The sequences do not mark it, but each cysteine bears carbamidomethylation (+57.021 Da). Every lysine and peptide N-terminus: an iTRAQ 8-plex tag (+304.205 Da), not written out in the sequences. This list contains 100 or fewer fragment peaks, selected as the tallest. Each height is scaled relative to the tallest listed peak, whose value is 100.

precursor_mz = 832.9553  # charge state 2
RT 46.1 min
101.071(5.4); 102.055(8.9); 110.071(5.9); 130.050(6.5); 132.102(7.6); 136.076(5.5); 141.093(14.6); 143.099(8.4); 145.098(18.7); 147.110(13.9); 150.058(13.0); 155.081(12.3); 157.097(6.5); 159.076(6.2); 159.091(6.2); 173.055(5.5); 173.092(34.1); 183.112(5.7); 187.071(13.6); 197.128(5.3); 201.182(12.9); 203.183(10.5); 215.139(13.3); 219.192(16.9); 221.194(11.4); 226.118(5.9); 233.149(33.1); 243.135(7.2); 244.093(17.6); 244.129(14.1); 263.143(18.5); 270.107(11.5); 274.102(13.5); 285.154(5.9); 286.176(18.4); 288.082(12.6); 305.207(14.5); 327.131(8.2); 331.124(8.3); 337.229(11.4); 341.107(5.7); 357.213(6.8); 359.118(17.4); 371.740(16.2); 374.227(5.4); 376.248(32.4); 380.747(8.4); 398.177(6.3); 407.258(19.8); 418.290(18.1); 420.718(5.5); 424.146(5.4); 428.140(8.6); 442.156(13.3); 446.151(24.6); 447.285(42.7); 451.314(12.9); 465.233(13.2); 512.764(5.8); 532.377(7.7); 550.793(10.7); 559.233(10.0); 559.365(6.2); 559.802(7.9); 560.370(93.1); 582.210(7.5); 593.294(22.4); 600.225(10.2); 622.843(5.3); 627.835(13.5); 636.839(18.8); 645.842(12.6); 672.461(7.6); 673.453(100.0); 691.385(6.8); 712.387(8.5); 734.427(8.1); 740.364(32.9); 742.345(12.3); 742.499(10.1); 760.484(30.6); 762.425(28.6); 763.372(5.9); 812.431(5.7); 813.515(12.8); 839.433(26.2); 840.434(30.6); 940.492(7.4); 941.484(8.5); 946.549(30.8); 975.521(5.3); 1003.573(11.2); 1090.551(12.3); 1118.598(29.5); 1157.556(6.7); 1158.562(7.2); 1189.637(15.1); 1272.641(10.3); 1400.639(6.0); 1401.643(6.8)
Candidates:
1) AAIISADGDATAATL [0.99]
Modified residues: only the fixed ones
Molecular formula: C64[13C]7H121N18[15N]O26
Precursor mass error: +1.5 ppm
Cleavages seen: 11 of 14
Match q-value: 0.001
Residues whose order the peaks leave open: A6-D7, T11-A13
Interpreted peaks: {"673.453": "b4", "560.370": "b3", "447.285": "b2", "233.149": "y2", "376.248": "b1", "946.549": "b7", "760.484": "b5", "1118.598": "b9", "286.176": "y3-H2O", "244.093": "internal ADG", "359.118": "internal ADGD", "1189.637": "b10", "244.129": "internal ATA", "274.102": "internal SAD", "215.139": "y2-H2O", "813.515": "b6-H2O", "288.082": "internal DGD", "1003.573": "b8", "331.124": "internal SADG", "532.377": "a3", "132.102": "y1", "357.213": "y4-H2O", "226.118": "internal ATA-H2O"}

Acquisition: Sample: Penaeus vannamei. Sample details: material: hepatopancreas; treatment: white spot syndrome virus infection; time: 12 h post infection. Protease used: trypsin. What were the spectra measured on? Q Exactive HF.